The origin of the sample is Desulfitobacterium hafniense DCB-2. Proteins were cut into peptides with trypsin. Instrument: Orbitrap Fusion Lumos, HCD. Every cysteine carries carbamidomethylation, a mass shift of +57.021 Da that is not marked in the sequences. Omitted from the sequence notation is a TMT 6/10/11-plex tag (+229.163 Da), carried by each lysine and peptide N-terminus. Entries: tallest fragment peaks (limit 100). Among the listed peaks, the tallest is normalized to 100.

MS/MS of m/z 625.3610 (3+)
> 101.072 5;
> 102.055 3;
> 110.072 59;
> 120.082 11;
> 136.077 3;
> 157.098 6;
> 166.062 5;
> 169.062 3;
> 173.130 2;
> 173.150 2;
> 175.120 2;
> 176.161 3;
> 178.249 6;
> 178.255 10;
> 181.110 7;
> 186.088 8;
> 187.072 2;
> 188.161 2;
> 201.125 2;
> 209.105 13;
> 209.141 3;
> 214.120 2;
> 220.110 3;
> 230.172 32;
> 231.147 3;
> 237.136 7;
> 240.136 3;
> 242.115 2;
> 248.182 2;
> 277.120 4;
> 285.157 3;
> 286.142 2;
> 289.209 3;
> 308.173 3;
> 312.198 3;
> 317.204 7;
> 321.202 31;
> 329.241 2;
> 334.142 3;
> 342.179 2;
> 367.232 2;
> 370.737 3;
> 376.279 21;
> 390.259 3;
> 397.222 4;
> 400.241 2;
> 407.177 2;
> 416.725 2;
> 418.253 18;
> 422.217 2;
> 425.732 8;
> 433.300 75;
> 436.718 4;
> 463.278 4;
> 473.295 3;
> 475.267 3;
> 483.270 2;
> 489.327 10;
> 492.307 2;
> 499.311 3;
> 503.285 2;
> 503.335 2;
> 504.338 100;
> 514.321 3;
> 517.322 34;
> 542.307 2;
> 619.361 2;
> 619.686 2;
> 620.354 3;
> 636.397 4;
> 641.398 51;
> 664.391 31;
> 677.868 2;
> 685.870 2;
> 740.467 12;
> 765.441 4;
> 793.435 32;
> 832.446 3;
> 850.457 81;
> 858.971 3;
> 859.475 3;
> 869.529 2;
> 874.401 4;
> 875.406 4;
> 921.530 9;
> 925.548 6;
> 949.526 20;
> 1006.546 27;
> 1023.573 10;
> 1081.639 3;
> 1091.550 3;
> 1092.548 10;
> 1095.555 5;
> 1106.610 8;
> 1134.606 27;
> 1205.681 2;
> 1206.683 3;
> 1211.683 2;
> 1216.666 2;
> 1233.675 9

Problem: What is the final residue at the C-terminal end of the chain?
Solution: K (lysine).

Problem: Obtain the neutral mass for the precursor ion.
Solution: Result 1873.061 Da; calc: (m/z − 1.00728) × 3.

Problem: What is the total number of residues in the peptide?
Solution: The peptide has 14 residues.

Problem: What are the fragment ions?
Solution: 376.279 (y1 +K) | 433.300 (y2 +G) | 504.338 (y3 +A) | 641.398 (y4 +H) | 321.202 (y4 2+) | 740.467 (y5 +V) | 370.737 (y5 2+) | 925.548 (y7 +GQ) | 463.278 (y7 2+) | 1081.639 (y9 +GV) | 317.204 (b1 +S) | 418.253 (b2 +T) | 517.322 (b3 +V) | 664.391 (b4 +F) | 793.435 (b5 +E) | 850.457 (b6 +G) | 949.526 (b7 +V) | 1006.546 (b8 +G) | 1134.606 (b9 +Q) | 1233.675 (b10 +V) | 685.870 (b11 2+ +H) | 400.241 (b2-H2O) | 499.311 (b3-H2O) | 832.446 (b6-H2O) | 289.209 (a1) | 390.259 (a2) | 489.327 (a3) | 636.397 (a4) | 765.441 (a5) | 921.530 (a7) | 1106.610 (a9) | 1205.681 (a10) | 619.361 (parent-H2O 3+) | 619.686 (parent-NH3 3+) | 157.098 (int(GV)) | 169.062 (int(EG-H2O)) | 173.130 (int(TV-CO)) | 181.110 (int(HA-CO)) | 186.088 (int(GQ)) | 187.072 (int(EG)) | 201.125 (int(TV)) | 209.105 (int(HA)) | 209.141 (int(VH-CO)) | 214.120 (int(GVG)) | 237.136 (int(VH)) | 277.120 (int(FE)) | 285.157 (int(VGQ)) | 286.142 (int(EGV)) | 308.173 (int(VHA)) | 334.142 (int(FEG)) | 342.179 (int(GVGQ)) | 422.217 (int(GQVH)) | 101.072 (immonium Q) | 102.055 (immonium E) | 110.072 (immonium H) | 120.082 (immonium F) | 230.172 (cleaved tag)

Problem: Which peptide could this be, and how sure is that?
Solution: STVFEGVGQVHAGK, probability 99%